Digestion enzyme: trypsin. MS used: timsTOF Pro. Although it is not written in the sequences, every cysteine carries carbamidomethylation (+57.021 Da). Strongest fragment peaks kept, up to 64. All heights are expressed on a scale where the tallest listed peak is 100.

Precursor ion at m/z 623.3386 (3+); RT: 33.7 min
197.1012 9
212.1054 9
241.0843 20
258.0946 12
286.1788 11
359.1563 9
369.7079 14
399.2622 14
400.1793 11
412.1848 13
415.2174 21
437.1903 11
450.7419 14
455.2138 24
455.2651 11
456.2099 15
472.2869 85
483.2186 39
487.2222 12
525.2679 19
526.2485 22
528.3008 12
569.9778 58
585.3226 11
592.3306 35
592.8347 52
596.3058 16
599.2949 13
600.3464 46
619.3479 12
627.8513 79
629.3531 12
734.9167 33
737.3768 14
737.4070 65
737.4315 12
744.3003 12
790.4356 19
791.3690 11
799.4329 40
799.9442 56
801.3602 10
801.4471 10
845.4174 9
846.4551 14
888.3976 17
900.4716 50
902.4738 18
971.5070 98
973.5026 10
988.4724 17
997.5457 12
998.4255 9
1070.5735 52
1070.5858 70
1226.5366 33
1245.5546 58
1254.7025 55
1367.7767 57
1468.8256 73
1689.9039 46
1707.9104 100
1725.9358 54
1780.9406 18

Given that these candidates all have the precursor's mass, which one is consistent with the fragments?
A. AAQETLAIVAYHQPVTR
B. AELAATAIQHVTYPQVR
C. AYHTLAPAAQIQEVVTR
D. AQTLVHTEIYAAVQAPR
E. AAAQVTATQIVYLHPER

A

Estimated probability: 99%
Ion assignments:
int. QET: 359.1563
int. TLAI: 399.2622
b4: 400.1793
int. ETLA: 415.2174
y7²⁺: 450.7419
y4-NH3: 455.2651
y4: 472.2869
b5-H2O: 483.2186
y10²⁺: 592.3306
b6-H2O: 596.3058
y5: 600.3464
y11²⁺: 627.8513
y13²⁺: 734.9167
y6: 737.4070
y14-H2O²⁺: 790.4356
y14²⁺: 799.4329
y7: 900.4716
y8: 971.5070
y9: 1070.5735
y11: 1254.7025
y12: 1367.7767
y13: 1468.8256
y15-H2O: 1707.9104
y15: 1725.9358